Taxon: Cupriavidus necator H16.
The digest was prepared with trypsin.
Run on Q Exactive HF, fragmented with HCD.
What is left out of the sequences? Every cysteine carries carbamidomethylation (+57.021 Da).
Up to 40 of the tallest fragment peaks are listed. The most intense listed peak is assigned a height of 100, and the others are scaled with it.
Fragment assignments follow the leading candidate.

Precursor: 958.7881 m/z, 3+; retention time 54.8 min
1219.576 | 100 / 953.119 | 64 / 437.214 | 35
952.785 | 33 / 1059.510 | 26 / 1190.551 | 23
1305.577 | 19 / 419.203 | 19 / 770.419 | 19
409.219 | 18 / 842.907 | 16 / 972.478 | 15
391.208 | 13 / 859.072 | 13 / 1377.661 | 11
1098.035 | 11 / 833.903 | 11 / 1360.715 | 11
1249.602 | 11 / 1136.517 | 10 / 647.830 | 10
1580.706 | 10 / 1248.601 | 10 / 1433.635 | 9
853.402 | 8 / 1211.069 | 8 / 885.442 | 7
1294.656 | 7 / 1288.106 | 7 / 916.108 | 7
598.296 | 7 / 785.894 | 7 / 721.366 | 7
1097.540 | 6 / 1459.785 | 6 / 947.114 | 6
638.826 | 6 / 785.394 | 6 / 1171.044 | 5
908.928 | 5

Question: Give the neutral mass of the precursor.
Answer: 2873.342 Da, the result of (m/z minus 1.00728) times 3.

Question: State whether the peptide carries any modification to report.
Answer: No reportable modification.

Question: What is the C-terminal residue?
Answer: Arginine, symbol R.

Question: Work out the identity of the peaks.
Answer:
- y_20++, 1219.576
- precursor-NH3+++, 953.119
- b_4+, 437.214
- precursor-H2O+++, 952.785
- y_9+, 1059.510
- y_10+, 1190.551
- y_11+, 1305.577
- b_4-H2O+, 419.203
- y_6+, 770.419
- a_4+, 409.219
- b_14++, 842.907
- y_8+, 972.478
- y_21+++, 859.072
- b_14-H2O++, 833.903
- b_11++, 647.830
- y_13+, 1580.706
- y_12+, 1433.635
- y_20-NH3++, 1211.069
- y_7+, 885.442
- b_11+, 1294.656
- y_21++, 1288.106
- b_10++, 598.296
- b_13++ iso1, 785.894
- b_12++, 721.366
- b_11-H2O++, 638.826
- b_13++, 785.394
- y_19++, 1171.044

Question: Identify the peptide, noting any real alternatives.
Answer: EGIHPNYREVVFQDMSSDFSFITR
Conf.: secure, 99%